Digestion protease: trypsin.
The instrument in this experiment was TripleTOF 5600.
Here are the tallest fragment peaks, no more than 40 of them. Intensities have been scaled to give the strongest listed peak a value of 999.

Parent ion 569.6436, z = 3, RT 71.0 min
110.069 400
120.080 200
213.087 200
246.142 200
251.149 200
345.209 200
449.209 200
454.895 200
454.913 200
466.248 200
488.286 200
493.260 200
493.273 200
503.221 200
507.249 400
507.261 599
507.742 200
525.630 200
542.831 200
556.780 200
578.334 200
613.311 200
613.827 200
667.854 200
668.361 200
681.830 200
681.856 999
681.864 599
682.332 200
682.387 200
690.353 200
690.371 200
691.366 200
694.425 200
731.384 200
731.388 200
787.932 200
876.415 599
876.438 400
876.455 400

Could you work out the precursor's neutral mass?
1705.909 Da; that is (m/z − 1.00728) times 3.

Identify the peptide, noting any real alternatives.
- RYEALGWHVIHVIN 99%

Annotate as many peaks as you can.
110.069: Imm-H | 246.142: y2 | 345.209: y3 | 449.209: b3 | 503.221: b4-17 | 507.249: b8^2+ | 556.780: b9^2+ | 578.334: y5-17 | 681.856: b11^2+ | 690.353: b6 | 694.425: y6 | 731.388: b12^2+ | 787.932: b13^2+ | 876.438: b7